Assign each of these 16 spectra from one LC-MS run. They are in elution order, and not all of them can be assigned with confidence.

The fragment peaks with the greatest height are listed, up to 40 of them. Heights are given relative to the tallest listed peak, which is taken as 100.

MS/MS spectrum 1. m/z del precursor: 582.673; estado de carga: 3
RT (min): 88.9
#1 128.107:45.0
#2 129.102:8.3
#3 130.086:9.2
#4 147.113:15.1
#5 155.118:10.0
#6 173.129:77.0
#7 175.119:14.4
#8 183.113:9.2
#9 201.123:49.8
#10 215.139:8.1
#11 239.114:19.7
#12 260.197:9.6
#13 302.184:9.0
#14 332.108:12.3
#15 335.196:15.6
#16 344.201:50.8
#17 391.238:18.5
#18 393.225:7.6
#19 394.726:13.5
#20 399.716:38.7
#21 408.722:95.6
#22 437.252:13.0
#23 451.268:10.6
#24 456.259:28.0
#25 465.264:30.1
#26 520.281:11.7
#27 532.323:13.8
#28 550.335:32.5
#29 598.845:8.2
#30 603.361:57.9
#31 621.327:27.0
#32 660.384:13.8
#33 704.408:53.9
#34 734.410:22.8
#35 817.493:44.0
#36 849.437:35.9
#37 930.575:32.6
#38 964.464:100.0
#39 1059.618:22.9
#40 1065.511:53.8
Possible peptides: unknown

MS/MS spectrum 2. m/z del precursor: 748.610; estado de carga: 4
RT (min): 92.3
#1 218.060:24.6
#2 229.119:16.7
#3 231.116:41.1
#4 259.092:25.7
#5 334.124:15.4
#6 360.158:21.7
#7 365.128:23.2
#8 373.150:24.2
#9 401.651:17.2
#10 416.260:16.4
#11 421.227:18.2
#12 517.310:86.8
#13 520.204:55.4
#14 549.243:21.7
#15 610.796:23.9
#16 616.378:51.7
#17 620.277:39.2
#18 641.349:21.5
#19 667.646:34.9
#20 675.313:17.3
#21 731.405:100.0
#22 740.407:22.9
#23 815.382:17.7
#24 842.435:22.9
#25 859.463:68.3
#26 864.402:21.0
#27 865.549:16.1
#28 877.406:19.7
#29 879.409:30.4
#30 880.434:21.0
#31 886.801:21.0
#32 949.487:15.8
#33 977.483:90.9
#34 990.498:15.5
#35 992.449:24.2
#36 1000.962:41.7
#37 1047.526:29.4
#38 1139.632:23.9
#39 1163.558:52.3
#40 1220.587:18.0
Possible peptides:
1) C[Carbamidomethyl]GFQDGHLLVHVHEQWGMQDVTQLR picked at isotope +1	0.99
Chemical formula: C130H196N40O38S2
Explained peaks: y6 (731.405), y4 (517.310), y7 (859.463), y5 (616.378), b17²⁺ (1000.962), b17³⁺ (667.646), b15²⁺ (879.409), y9 (1047.526), b2 (218.060), b17-NH3²⁺ (992.449), b3 (365.128), y7-NH3 (842.435), y7-H2O²⁺ (421.227), b14²⁺ (815.382), b7²⁺ (401.651), y3 (416.260), y8 (990.498)

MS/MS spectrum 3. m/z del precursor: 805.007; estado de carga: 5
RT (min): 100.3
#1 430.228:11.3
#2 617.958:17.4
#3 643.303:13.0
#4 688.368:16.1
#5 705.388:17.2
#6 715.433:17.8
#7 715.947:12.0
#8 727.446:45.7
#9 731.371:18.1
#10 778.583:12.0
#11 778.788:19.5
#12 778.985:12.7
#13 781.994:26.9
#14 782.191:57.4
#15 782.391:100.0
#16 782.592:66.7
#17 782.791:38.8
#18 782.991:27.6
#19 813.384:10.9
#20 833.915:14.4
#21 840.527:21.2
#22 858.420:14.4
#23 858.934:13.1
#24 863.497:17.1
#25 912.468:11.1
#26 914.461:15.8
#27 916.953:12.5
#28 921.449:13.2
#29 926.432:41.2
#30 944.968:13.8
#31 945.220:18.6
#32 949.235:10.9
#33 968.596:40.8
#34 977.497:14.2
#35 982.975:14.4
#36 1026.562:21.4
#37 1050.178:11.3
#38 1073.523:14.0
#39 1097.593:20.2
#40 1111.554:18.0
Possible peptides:
1) IPQSYVIATSTHIDVSDVKLPEHAFADESYFKGEPK picked at isotope +2	0.60
Explained peaks: y35⁵⁺ 13C2 (782.391), y35⁵⁺ 13C3 (782.592), y35⁵⁺ 13C (782.191), y16²⁺ (926.432), y35⁵⁺ (781.994), y19³⁺ (731.371), y16³⁺ (617.958), y6 (705.388), b6 (688.368), b17²⁺ (914.461), y17²⁺ (982.975), y29³⁺ (1073.523), y4 (430.228), y14²⁺ (813.384)

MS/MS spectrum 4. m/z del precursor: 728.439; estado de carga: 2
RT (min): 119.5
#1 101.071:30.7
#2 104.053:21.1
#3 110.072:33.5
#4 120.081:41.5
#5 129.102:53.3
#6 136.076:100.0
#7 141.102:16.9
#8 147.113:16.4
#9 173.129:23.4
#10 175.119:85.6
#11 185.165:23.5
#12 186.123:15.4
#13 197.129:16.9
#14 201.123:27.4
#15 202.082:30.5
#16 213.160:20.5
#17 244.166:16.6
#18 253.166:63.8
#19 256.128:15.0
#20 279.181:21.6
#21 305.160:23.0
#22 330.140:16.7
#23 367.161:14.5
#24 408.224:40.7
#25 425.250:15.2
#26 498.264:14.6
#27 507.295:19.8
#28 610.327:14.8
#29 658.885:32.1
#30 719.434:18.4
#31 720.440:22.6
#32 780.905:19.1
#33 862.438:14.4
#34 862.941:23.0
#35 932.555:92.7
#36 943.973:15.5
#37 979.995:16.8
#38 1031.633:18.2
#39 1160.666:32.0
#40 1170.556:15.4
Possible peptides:
1) [Delta:H(2)C(2)]-LREVPVLSTLFR	0.85
Explained peaks: y8 (932.555), y1 (175.119), imm. F (120.081), b3-NH3 (408.224), y11²⁺ (658.885), y10 (1160.666), internal-LS (201.123), internal-VL-CO (185.165), internal-LS-CO (173.129), y2-NH3 (305.160), b6 (720.440), b2-NH3 (279.181), internal-VL (213.160), b4-NH3 (507.295), p-H2O²⁺ (719.434), y9 (1031.633), internal-VP (197.129), b3 (425.250)

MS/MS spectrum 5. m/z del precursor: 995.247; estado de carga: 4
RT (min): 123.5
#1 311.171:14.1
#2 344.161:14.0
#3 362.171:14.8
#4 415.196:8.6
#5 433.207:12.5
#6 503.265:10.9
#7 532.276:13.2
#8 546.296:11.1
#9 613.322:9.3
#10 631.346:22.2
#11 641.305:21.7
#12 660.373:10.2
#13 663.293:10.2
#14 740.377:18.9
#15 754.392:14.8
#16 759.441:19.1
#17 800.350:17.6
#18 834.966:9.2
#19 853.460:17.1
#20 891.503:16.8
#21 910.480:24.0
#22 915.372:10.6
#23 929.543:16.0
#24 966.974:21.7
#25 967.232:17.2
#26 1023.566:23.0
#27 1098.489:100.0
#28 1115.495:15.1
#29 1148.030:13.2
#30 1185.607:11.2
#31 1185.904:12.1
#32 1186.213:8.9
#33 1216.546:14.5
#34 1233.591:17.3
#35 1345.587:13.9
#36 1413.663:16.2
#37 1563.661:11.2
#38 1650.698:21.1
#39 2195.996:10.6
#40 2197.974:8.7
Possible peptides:
1) IPAAAC[Carbamidomethyl]GIVGLKPTYGLVPYTAISSMETSLDHC[Carbamidomethyl]GPMAK picked at isotope +1	0.90
Chemical formula: C175H282N44O53S4
Explained peaks: y20²⁺ (1098.489), b10 (910.480), b11 (1023.566), internal-PTYGLV (631.346), b7 (641.305), y15 (1650.698), y7 (800.350), b9 (853.460), b18²⁺ (891.503), y26²⁺ (1413.663), y10 (1115.495), b8 (754.392), internal-PTY (362.171), y11 (1216.546), internal-PAAA (311.171), internal-PTY-H2O (344.161), y12 (1345.587), internal-PTYGL (532.276), y21²⁺ (1148.030), internal-PYTA (433.207), y14 (1563.661), internal-PYTAI (546.296), y5 (503.265), y20 (2195.996), y8 (915.372), y6 (663.293)

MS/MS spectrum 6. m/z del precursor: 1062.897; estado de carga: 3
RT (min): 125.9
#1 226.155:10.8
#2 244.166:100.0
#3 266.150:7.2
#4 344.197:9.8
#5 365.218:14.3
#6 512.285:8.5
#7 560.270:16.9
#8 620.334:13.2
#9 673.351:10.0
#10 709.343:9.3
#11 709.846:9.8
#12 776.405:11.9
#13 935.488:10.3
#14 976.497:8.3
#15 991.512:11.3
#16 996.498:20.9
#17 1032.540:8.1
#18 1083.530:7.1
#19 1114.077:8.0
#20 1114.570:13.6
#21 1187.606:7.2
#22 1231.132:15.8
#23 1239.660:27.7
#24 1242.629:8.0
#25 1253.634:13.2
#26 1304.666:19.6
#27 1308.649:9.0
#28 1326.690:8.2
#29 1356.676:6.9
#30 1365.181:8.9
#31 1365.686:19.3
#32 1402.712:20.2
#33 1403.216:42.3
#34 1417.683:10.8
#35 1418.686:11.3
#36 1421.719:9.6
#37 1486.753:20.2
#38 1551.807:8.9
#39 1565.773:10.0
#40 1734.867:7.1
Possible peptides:
1) LVPAPVFSFYLNREPGASPGGELLLGGSDPK picked at isotope +2	0.90
Chemical formula: C147H226N36O43
Explained peaks: y2 (244.166), y27²⁺ 13C (1403.216), y13 (1239.660), y29²⁺ (1486.753), y27²⁺ (1402.712), y25²⁺ (1304.666), y6 (560.270), y24²⁺ (1231.132), internal-VPAP (365.218), y22²⁺ 13C (1114.570), y13²⁺ (620.334), y17²⁺ (776.405), y29³⁺ (991.512), y2-H2O (226.155), y7 (673.351), internal-PVF (344.197), y17 (1551.807), internal-PAPVF (512.285), y14 (1326.690), y21²⁺ (1032.540), y22²⁺ (1114.077), y23²⁺ (1187.606), internal-PAP (266.150)

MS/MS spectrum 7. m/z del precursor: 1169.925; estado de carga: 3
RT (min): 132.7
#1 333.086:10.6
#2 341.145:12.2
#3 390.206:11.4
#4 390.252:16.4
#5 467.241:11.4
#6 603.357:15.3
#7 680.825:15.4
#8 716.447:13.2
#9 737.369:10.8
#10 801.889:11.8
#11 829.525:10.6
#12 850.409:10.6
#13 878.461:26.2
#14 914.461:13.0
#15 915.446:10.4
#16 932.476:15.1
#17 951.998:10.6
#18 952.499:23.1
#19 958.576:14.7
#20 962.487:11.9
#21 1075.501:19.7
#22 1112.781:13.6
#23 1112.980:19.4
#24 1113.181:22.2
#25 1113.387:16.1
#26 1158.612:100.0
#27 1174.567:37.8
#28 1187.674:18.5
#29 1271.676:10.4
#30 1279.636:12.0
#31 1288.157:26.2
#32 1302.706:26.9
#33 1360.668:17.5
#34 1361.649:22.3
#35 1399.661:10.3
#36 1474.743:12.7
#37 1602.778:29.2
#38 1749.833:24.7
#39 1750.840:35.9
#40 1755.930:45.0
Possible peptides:
1) YFRPSGGYFVWLEFPENIDTQELLNVSKR picked at isotope +3	0.99
Chemical formula: C164H238N40O46
Explained peaks: y15 (1755.930), b10 (1174.567), b14 13C (1750.840), b13 (1602.778), y11 (1302.706), y15²⁺ (878.461), b14 (1749.833), y16²⁺ 13C (952.499), b9 (1075.501), y10 (1187.674), b11 (1360.668), y3 (390.252), b11²⁺ (680.825), y5 (603.357), y8 (958.576), y6 (716.447), internal-PEN (341.145), b13²⁺ (801.889), b3 (467.241), b12²⁺ (737.369), y7 (829.525), y16²⁺ (951.998), b15-NH3²⁺ (915.446)

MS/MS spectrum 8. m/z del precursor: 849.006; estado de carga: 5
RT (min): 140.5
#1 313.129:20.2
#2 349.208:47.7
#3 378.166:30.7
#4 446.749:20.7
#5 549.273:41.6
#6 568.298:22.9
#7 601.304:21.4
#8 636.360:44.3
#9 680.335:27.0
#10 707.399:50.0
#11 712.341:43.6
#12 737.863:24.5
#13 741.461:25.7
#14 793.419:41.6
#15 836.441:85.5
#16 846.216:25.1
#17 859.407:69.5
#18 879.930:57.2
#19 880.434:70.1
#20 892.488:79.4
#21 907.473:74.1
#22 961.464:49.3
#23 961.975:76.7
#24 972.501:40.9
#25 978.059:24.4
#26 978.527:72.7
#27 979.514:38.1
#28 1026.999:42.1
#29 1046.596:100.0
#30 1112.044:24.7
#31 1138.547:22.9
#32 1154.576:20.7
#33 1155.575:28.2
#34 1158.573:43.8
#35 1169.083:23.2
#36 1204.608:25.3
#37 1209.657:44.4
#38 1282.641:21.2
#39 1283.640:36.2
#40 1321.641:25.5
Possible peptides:
1) YKGHVTWDTLMAANLGYMVALMYNQNNC[Carbamidomethyl]AAEASTVTTK picked at isotope +3	0.80
Explained peaks: y8 (836.441), y9 (907.473), y10 (978.527), b16²⁺ 13C (880.434), b16²⁺ (879.930), y7 (707.399), b17²⁺ (961.464), y3 (349.208), y6 (636.360), b18²⁺ (1026.999), b20²⁺ (1112.044), b13²⁺ (737.863), y11 (1138.547), b5-NH3 (568.298), b10²⁺ (601.304)

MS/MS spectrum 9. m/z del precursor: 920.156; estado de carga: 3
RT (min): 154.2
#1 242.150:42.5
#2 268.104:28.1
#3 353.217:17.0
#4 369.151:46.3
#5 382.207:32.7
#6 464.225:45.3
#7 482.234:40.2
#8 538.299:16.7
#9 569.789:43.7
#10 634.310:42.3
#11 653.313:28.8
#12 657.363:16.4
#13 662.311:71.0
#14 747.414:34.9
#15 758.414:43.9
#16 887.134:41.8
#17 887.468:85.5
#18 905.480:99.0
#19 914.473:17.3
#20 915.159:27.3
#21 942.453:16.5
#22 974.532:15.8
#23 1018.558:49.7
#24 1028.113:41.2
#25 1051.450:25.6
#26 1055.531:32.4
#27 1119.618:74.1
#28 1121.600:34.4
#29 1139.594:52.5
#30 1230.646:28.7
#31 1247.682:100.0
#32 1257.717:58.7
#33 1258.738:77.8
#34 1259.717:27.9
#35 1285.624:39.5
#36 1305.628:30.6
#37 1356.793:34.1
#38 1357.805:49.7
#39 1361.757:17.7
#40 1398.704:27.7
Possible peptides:
1) [Formyl]-VPKQGPC[Carbamidomethyl]FLTELIQTIFTEQRPK	0.85
Chemical formula: C125H200N32O36S
Explained peaks: y10 (1247.682), y7 (905.480), y7-H2O (887.468), y9 (1119.618), y19²⁺ (1139.594), y8 (1018.558), y6 (758.414), b10-H2O²⁺ (569.789), internal-IQ (242.150), b11-H2O²⁺ (634.310), b11 (1285.624), b9 (1055.531), y10-NH3 (1230.646), b12 (1398.704), p-NH3³⁺ (914.473), b3 (353.217), b5 (538.299), b8 (942.453), y5 (657.363)

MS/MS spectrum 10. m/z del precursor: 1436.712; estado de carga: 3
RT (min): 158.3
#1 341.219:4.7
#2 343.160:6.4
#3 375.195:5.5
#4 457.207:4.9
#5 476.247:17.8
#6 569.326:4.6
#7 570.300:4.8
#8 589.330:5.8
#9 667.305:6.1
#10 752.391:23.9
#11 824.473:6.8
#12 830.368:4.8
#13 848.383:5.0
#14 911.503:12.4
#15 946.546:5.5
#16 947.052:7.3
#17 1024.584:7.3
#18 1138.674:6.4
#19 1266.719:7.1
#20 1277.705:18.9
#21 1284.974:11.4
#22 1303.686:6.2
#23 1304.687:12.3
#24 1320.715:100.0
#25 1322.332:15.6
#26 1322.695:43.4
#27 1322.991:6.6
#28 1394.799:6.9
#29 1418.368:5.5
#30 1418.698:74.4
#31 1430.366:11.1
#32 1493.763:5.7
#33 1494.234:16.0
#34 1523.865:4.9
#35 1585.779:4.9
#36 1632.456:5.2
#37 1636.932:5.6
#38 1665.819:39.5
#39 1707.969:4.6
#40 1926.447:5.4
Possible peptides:
1) LNDIPTPC[Carbamidomethyl]RDQWGN[Deamidated]GLMAMEDALALEKEILSSLQALHR picked at isotope +1	0.85
2) LNDIPTPC[Carbamidomethyl]RDQ[Deamidated]WGNGLMAMEDALALEKEILSSLQALHR picked at isotope +1	0.05
Chemical formula: C185H300N52O60S3
Explained peaks for the leading candidate: y35³⁺ (1322.332), y8 (911.503), p-H2O³⁺ (1430.366), y17²⁺ 13C (947.052), y9 (1024.584), y11 (1266.719), y12 (1394.799), y7 (824.473), b3 (343.160), y14 (1636.932), y17²⁺ (946.546), y34²⁺ (1926.447), y13 (1523.865), y15 (1707.969)

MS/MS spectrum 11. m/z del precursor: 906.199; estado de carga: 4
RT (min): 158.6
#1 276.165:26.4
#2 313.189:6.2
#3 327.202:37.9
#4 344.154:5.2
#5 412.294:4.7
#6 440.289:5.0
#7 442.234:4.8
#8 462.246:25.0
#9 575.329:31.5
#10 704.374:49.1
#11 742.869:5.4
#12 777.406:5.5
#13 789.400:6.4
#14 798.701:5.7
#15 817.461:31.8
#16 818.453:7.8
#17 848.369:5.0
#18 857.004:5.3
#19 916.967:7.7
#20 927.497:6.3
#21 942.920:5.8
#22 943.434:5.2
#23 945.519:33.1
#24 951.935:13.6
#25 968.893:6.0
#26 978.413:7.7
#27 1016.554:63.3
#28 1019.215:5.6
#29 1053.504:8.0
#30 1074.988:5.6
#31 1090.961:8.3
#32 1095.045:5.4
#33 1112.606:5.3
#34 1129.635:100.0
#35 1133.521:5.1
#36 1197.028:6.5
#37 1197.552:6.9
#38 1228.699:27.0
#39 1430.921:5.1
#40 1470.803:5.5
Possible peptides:
1) LVNLGC[Carbamidomethyl]AMGHPSFVMSNSFTNQVLAQIELWTR picked at isotope +1	0.80
Explained peaks: y9 (1129.635), y8 (1016.554), y5 (704.374), b3 (327.202), y7 (945.519), y6 (817.461), y4 (575.329), y10 (1228.699), y2 (276.165), y3 (462.246), b18²⁺ (951.935), b10 (1053.504), b22²⁺ (1197.028), y7-H2O (927.497), internal-LAQ (313.189), b18-H2O²⁺ (942.920), y12 (1470.803), y9-NH3 (1112.606), internal-TNQ (344.154), b18-NH3²⁺ (943.434), b11-NH3 (1133.521), b4 (440.289), a4 (412.294)

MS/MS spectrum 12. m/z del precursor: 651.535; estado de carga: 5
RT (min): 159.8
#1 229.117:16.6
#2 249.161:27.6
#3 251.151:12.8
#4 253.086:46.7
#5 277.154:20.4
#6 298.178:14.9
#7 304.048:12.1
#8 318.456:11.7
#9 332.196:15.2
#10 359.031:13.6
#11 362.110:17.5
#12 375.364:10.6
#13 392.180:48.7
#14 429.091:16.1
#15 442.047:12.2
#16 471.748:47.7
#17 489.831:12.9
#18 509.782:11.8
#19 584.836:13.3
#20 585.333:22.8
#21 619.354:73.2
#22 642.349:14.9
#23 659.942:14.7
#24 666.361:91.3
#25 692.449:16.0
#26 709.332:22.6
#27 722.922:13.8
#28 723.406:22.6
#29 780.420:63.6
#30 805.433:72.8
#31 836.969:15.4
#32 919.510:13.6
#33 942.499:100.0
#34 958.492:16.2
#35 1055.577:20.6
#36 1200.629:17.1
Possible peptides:
1) SNC[Carbamidomethyl]VDSLKDLGLDYLDLYLIHWPLSFR picked at isotope +1	0.90
Chemical formula: C150H226N36O43S
Explained peaks: y7 (942.499), y10²⁺ (666.361), y5 (619.354), y6 (805.433), y12²⁺ (780.420), internal-LDY (392.180), y7²⁺ (471.748), internal-YL-CO (249.161), y9²⁺ 13C (585.333), b13²⁺ (709.332), y8 (1055.577), internal-YL (277.154), b3 (362.110), internal-DL (229.117), y13²⁺ (836.969), internal-PLS (298.178), y11²⁺ (722.922), y9²⁺ (584.836), internal-IH (251.151)

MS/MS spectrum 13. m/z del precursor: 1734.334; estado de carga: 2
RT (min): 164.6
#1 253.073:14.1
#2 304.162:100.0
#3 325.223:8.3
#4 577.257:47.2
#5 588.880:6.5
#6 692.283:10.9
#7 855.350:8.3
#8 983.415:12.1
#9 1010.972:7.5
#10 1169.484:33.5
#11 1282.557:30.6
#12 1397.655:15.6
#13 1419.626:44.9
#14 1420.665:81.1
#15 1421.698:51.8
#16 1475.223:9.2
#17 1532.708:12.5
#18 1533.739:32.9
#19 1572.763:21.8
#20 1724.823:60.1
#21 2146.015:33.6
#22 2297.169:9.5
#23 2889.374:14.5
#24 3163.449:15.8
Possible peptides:
1) YSAPVGVWMSEIGTLN[Deamidated]QVIHLWQYDSADER picked at isotope +2	0.70
2) YSAPVGVWMSEIGTLNQ[Deamidated]VIHLWQYDSADER picked at isotope +2	0.20
Explained peaks for the leading candidate: y2 (304.162), p-NH3²⁺ (1724.823), y5 (577.257), y11 (1419.626), y18 (2146.015), y9 (1169.484), y10 (1282.557), y27²⁺ (1572.763), b25 (2889.374), y12 (1532.708), y8 (983.415), y6 (692.283), b21 (2297.169), y7 (855.350)

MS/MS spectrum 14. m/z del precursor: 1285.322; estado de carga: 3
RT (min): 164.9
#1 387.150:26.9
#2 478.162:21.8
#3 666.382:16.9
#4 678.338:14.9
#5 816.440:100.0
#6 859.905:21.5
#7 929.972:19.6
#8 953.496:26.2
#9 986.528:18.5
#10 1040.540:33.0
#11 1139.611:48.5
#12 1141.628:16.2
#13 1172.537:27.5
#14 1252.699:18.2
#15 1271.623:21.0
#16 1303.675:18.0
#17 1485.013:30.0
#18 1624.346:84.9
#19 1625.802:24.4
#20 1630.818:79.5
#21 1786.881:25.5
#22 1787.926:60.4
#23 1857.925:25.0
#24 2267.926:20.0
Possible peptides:
1) SEC[Carbamidomethyl]TKPEQLVVTFAAGYIAGVFC[Carbamidomethyl]AIVSHPADTVVSK picked at isotope +2	0.90
Chemical formula: C172H271N43O53S2
Explained peaks: y8 (816.440), y15 (1630.818), y11 (1139.611), y10 (1040.540), b10 (1172.537), y9 (953.496), y17 (1786.881), y18 (1857.925), b4 (478.162), b16²⁺ (859.905), b11 (1271.623), y12 (1252.699), internal-PEQLVV (666.382), b12-NH3²⁺ (678.338)

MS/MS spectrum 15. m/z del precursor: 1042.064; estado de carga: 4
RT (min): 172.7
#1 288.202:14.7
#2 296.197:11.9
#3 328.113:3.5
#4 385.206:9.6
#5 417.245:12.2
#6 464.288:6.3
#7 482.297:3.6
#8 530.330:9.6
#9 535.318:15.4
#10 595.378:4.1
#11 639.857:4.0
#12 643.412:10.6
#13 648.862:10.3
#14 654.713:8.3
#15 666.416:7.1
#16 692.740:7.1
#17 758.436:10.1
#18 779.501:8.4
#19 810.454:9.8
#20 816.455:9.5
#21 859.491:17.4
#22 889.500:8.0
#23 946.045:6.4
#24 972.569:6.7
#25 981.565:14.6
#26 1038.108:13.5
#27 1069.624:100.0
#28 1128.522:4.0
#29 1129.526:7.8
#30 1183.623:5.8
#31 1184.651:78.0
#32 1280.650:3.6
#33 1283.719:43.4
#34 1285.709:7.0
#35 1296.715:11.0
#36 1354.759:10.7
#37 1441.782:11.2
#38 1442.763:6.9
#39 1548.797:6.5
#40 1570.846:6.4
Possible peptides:
1) [Formyl]-DLLEDKLANKIPVVSVIAIM[Oxidation]GTTEESAVDPLTDILELR	0.15
2) DLLEDK[Formyl]LANKIPVVSVIAIM[Oxidation]GTTEESAVDPLTDILELR	0.10
3) DLLEDKLANK[Formyl]IPVVSVIAIM[Oxidation]GTTEESAVDPLTDILELR	0.05
The peaks do not settle the modification site.
Explained peaks for the leading candidate: y9 (1069.624), y10 (1184.651), y11 (1283.719), y7 (859.491), y9²⁺ (535.318), y2 (288.202), y3 (417.245), internal-PVV (296.197), y13 (1441.782), y12 (1354.759), y5 (643.412), y6 (758.436), y4 (530.330), y27²⁺ (1442.763), y8 (972.569), b29²⁺ (1548.797), y14 (1570.846), internal-PVVSVI (595.378), internal-PVVSV (482.297)

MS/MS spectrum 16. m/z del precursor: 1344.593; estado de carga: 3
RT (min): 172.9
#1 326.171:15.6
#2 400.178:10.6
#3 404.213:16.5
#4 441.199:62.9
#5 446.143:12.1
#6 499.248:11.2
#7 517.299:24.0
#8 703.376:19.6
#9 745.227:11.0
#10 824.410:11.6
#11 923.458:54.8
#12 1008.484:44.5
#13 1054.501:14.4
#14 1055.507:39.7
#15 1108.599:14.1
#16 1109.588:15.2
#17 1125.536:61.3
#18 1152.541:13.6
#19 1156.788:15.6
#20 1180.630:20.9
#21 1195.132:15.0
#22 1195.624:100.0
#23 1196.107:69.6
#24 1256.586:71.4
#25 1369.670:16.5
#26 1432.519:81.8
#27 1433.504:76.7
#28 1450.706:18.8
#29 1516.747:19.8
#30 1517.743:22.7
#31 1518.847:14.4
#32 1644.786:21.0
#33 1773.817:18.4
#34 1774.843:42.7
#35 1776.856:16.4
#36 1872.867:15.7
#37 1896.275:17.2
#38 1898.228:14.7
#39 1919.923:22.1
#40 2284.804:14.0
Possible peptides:
1) C[Carbamidomethyl]DIIHDC[Carbamidomethyl]GESMNPEVDVGQVEGAFIMAMGYWLQEK picked at isotope +3	0.65
2) C[Carbamidomethyl]DIIHDC[Carbamidomethyl]GESMN[Deamidated]PEVDVGQVEGAFIMAMGYWLQEK picked at isotope +2	0.20
Deamidation and a 13C precursor both add about 1 Da.
Explained peaks for the leading candidate: b12 (1432.519), y10 (1256.586), internal-PEVD (441.199), y9 (1125.536), y7 (923.458), y8 13C (1055.507), y4 (517.299), y12 13C (1517.743), y14 (1644.786), y12 (1516.747), y5 (703.376), y15 (1773.817), y3 (404.213), y11 (1369.670), y16 (1872.867), internal-PEV (326.171), y8 (1054.501), internal-DVGQ (400.178)

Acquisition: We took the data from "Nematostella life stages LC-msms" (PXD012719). Source organism: Nematostella vectensis. enzyme=trypsin. Fragment spectra were generated by HCD and measured on Q Exactive.